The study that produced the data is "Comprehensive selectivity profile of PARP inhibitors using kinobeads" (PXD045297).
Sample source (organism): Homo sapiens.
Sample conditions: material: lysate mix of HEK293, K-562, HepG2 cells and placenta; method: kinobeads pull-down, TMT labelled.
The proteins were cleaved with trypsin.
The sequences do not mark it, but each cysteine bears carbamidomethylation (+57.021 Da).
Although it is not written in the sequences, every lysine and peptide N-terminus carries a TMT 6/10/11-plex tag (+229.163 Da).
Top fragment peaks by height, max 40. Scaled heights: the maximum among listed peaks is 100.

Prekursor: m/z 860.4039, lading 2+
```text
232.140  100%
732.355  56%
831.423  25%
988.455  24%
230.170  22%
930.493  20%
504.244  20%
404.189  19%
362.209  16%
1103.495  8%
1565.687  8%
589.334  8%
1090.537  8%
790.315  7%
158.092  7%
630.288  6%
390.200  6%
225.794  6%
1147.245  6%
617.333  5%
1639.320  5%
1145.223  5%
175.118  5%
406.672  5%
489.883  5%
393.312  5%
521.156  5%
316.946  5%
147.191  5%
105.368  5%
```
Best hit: CNIDVVCPEGDGR
Reliability: confident
PTMs: only the fixed ones
Chemical formula: C66[13C]4H115N20[15N]O25S2
Precursor mass error: +0.8 ppm
Source protein: Protease 1 (P15636)
Protein positions: 211-223
Protein's organism: Achromobacter lyticus
Cleavage: one end was not made by the enzyme
Order not shown by the fragments: P8-E9, G10-D11
Assignments: {"y1-NH3": 158.092, "y1": 175.118, "tag ion": 230.170, "y2": 232.140, "a1": 362.209, "b1": 390.200, "y4": 404.189, "b2": 504.244, "a3": 589.334, "b3": 617.333, "y6": 630.288, "b4": 732.355, "y7": 790.315, "b5": 831.423, "b6": 930.493, "y9": 988.455}